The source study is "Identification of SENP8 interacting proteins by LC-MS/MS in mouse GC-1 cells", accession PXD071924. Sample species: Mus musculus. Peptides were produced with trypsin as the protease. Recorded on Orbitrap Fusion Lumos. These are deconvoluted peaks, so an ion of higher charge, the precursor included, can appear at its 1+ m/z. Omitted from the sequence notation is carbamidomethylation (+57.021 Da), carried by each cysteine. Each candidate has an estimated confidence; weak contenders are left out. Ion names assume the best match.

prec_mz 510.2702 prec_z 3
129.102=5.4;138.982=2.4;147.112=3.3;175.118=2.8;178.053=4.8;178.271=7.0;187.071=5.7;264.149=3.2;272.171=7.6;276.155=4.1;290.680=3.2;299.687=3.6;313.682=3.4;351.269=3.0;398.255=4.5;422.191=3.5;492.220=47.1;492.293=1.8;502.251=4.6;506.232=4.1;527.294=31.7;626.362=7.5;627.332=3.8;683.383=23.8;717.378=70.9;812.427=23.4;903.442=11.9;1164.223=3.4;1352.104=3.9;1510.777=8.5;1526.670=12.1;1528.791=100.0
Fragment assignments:
147.112 y1 +K
276.155 y2 +E
717.378 y6
903.442 y8 +GE
398.255 b3 +RIQ
527.294 b4 +E
264.149 b4++
626.362 b5 +V
313.682 b5++
683.383 b6 +G
812.427 b7 +E
627.332 b11++
129.102 y1-H2O
1528.791 precursor
187.071 int GE
Best match: RIQEVGEPSKEEK (prob. 0.99)
PTMs: none | Formula: C64H109N19O24 | Mass error: -0.3 ppm | Matched intensity: 71% | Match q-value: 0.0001 | Taxon: Mus musculus